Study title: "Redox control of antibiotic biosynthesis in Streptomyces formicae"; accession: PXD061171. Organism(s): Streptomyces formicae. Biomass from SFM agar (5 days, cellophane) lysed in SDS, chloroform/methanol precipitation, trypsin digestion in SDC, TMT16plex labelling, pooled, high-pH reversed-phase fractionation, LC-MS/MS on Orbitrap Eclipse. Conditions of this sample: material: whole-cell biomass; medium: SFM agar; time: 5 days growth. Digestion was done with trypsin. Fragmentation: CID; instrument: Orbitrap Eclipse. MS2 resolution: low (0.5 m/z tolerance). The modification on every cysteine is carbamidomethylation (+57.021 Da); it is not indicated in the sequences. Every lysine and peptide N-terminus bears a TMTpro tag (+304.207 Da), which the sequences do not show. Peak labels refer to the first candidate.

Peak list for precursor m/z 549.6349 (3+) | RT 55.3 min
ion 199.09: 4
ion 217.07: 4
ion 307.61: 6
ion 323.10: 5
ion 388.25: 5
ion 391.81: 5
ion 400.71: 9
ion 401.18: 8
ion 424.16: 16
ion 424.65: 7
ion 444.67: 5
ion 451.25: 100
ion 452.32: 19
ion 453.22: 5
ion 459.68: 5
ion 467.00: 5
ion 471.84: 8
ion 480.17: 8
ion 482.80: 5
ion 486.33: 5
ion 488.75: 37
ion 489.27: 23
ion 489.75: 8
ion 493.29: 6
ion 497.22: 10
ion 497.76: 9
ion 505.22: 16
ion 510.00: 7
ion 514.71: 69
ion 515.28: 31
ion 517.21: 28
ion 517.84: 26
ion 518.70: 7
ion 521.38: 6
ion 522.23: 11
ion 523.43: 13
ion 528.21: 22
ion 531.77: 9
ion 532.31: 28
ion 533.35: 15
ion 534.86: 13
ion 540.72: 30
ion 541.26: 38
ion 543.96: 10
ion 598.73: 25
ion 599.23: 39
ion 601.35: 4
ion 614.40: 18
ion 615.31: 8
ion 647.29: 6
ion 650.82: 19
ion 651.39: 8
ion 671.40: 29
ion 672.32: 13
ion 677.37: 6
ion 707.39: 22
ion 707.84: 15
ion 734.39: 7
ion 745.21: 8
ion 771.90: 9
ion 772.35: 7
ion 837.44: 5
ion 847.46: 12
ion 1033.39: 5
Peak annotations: 451.25 is y1+, 614.40 is y2+, 671.40 is y3+, 400.71 is y4++, 677.37 is b3+, 734.39 is b4+, 847.46 is b5+, 424.16 is b5++, 488.75 is b6++, 1033.39 is b7+, 517.21 is b7++, 599.23 is b8++, 541.26 is y7-H2O++, 543.96 is precursor-H2O+++, 452.32 is y1+ iso1, 615.31 is y2+ iso1, 672.32 is y3+ iso1
Possible peptides: {"NEEGLEGYK": 0.99}
PTMs: only the fixed ones | Monoisotopic mass: 1645.8808 Da | Precursor error: +1.2 ppm | Source protein: Probable helicase HelY (KY5_1432c, A0A291Q3V7) | Protein positions: 521-529 | Neutral mass: 1645.883 Da